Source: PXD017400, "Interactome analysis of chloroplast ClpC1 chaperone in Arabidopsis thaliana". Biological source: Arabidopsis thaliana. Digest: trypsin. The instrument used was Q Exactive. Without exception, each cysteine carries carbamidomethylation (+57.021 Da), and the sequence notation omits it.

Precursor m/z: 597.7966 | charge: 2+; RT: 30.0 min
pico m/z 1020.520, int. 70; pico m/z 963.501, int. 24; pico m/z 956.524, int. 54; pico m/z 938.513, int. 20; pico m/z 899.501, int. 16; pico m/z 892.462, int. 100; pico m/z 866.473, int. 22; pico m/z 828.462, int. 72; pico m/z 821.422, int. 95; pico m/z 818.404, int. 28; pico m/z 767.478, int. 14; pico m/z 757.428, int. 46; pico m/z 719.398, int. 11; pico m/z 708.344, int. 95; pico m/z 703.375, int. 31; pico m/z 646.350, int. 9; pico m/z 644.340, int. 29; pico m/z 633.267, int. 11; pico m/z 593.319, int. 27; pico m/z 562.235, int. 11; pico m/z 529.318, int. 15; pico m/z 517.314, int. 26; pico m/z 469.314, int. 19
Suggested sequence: SSGAAIDM[+15.9949]WIK, probability 0.98
Modifications: oxidation on M8 | Molecular formula: C52H83N13O17S | Calculated mass: 1193.5751 Da | Precursor mass error: +3.0 ppm | Matched intensity: 77% | Order not shown by the fragments: M8-K11
Fragment assignments: 529.32 (y4-CH4SO); 562.24 (internal-IDM[+15.9949]W); 593.32 (y4); 644.34 (y5-CH4SO); 708.34 (y5); 757.43 (y6-CH4SO); 821.42 (y6); 828.46 (y7-CH4SO); 892.46 (y7); 899.50 (y8-CH4SO); 956.52 (y9-CH4SO); 963.50 (y8); 1020.52 (y9)